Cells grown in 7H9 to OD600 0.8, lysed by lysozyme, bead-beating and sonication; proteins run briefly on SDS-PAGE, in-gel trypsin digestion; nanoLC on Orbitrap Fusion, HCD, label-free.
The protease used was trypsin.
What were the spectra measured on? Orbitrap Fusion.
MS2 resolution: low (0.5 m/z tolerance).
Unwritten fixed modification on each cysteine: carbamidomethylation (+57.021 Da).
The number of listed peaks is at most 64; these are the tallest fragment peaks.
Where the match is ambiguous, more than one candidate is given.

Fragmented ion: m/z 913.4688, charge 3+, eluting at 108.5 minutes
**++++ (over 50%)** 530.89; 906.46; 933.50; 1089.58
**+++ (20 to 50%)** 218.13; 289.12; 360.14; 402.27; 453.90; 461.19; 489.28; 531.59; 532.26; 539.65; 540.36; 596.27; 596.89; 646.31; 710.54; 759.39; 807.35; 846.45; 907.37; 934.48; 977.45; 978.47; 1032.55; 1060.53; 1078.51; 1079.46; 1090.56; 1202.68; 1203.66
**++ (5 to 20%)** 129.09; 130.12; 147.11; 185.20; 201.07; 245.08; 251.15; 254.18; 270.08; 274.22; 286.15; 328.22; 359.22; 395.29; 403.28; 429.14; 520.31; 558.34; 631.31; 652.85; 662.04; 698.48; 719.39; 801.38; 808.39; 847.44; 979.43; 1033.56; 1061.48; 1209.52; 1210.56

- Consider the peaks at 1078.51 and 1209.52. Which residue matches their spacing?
  A residue mass of 131.04, that of methionine (M), matches the observed gap of 131.01.

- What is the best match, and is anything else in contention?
  HIGPDESAVATMLDVIGVSSLDELAAK
Confidence: 0.99
Alternatives: none in contention

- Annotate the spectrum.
  129.09 -> y1-18, 130.12 -> y1-17, 147.11 -> y1, 201.07 -> y2-17, 218.13 -> y2, 251.15 -> b2, 289.12 -> y3, 402.27 -> y4, 453.90 -> b9(2+), 489.28 -> b10(2+), 520.31 -> b5, 539.65 -> b11(2+), 631.31 -> b6-18, 646.31 -> y6, 652.85 -> b13-18(2+), 662.04 -> b13(2+), 710.54 -> b14-18(2+), 719.39 -> b14(2+), 759.39 -> y7, 807.35 -> b8, 808.39 -> b8 isotope, 846.45 -> y8, 847.44 -> y8 isotope, 906.46 -> b9, 907.37 -> b9 isotope, 933.50 -> y9, 934.48 -> y9 isotope, 977.45 -> b10, 978.47 -> b10 isotope, 1032.55 -> y10, 1033.56 -> y10 isotope, 1060.53 -> b11-18, 1061.48 -> b11-18 isotope, 1078.51 -> b11, 1079.46 -> b11 isotope, 1089.58 -> y11, 1090.56 -> y11 isotope, 1202.68 -> y12, 1203.66 -> y12 isotope, 1209.52 -> b12

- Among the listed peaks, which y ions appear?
  y1, y2, y3, y4, y6, y7, y8, y9, y10, y11 and y12.